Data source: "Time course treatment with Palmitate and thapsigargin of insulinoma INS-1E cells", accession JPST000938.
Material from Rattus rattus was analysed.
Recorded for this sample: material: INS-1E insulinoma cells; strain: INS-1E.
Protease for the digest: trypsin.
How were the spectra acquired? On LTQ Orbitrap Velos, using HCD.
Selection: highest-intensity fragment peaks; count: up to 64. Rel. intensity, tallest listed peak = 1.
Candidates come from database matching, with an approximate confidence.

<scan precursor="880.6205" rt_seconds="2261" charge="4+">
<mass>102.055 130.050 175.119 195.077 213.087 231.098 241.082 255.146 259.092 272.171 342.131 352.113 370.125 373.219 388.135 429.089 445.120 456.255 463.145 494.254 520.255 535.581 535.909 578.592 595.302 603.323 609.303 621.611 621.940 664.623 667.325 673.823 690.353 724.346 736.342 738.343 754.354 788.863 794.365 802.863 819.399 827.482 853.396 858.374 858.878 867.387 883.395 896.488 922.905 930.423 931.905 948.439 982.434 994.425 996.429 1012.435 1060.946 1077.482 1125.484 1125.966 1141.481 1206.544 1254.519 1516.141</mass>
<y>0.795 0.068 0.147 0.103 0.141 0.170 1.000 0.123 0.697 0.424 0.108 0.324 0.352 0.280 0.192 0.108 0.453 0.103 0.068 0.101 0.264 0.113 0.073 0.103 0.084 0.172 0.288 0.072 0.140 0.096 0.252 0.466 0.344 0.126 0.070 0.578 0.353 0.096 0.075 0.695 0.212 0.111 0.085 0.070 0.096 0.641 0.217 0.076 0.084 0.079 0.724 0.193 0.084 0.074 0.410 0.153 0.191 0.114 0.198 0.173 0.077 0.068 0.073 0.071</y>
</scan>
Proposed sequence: [+304.2054]-TRQHC[+57.0215]TEEEEEEEEEEEEESFM[+15.9949]TPR, probability 99%
Molecular formula: C134[13C]7H215N38[15N]O62S2; Residues whose order the peaks leave open: T1-H4, T6-E7
Peaks accounted for: 241.08: int. EE-H2O | 102.06: Imm-E | 931.91: b12++ | 259.09: int. EE | 802.86: b10++ | 867.39: b11++ | 738.34: b9++ | 673.82: b8++ | 272.17: y2+ | 996.43: b13++ | 754.35: y6+ | 370.13: int. EEE-H2O | 690.35: y6-CH4SO+ | 609.30: b7++ | 373.22: y3+ | 520.26: y4+ | 667.33: y5+ | 883.40: y7+ | 819.40: y7-CH4SO+ | 1125.48: b15++ | 948.44: y8-CH4SO+ | 388.14: int. EEE | 1060.95: b14++ | 603.32: y5-CH4SO+ | 231.10: int. TE | 1012.44: y8+ | 175.12: y1+ | 213.09: int. TE-H2O | 621.94: b12+++ isotope | 255.15: y2-NH3+ | 1077.48: y9-CH4SO+ | 535.58: b10+++ | 827.48: b4+ | 456.26: y4-CH4SO+ | 578.59: b11+++ | 494.25: b5++ | 664.62: b13+++ | 858.88: b11-NH3++ | 922.91: b12-H2O++ | 1141.48: y9+ | 794.37: b10-NH3++ | 994.43: y8-H2O+ | 535.91: b10+++ isotope | 1254.52: b17++ | 621.61: b12+++ | 858.37: b11-H2O++ | 736.34: y6-H2O+